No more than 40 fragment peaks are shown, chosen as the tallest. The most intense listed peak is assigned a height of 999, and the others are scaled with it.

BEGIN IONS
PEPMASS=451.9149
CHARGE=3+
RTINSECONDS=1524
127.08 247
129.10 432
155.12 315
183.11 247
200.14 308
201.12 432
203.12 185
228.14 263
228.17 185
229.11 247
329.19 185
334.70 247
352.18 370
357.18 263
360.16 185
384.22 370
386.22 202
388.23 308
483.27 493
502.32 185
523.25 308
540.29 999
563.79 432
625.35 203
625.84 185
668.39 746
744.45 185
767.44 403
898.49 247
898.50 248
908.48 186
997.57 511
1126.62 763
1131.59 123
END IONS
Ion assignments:
200.14 → a2
228.14 → b2
228.17 → int VK
329.19 → y3
357.18 → b3
360.16 → int EVM
386.22 → y4
483.27 → y5
540.29 → y6
668.39 → y7
767.44 → y8
898.49 → y9
997.57 → y10
1126.62 → y11
ID: NLEVMVKGPGPGR, confident, 99%
Elemental formula: C58H100N18O17S | Calculated monoisotopic mass: 1352.7235 Da | Intensity explained: 51% | Bond coverage: 9 of 12 | Species: Escherichia coli | Neutral mass: 1352.723 Da | Stretches of unproven order: N1-L2, P11-R13

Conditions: Digestion: trypsin. Acquired on TripleTOF 5600.